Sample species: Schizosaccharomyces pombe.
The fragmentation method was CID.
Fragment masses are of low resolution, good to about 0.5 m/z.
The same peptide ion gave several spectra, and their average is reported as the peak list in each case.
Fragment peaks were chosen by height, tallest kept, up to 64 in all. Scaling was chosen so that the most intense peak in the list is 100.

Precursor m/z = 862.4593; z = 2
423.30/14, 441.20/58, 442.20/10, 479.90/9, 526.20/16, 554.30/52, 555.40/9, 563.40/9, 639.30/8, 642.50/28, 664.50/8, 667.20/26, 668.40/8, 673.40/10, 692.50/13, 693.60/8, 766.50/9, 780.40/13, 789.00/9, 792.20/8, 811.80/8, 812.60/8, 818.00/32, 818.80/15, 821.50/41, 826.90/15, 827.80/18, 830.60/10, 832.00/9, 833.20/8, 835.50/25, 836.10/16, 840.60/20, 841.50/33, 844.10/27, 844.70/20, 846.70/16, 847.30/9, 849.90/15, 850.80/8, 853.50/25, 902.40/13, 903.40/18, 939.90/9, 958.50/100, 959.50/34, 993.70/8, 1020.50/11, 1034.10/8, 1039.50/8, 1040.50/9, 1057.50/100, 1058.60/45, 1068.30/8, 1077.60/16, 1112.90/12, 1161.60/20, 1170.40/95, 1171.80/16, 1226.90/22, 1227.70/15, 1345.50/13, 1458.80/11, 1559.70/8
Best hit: Q[-17.0265]ITDLIVHEETTLTK (confident)
Modifications: cyclisation to pyroglutamate on Q1
Chemical formula: C76H126N18O27
Monoisotopic mass: 1722.9040 Da
Cleavages seen: 7 of 14
Organism: Schizosaccharomyces pombe
Residues whose order the peaks leave open: Q1-D4, T11-K15
Fragment ions:
423.30: b4-H2O
441.20: b4
442.20: b4 13C
479.90: y8++
526.20: a5
554.30: b5
555.40: b5 13C
563.40: y5
639.30: a6
642.50: y11++
667.20: b6
692.50: y6
766.50: b7
821.50: y7
853.50: prec-H2O++
903.40: b8
958.50: y8
959.50: y8 13C
1039.50: y9-H2O
1040.50: y9-NH3
1057.50: y9
1058.60: y9 13C
1161.60: b10
1170.40: y10
1458.80: b13-H2O
1559.70: b14-H2O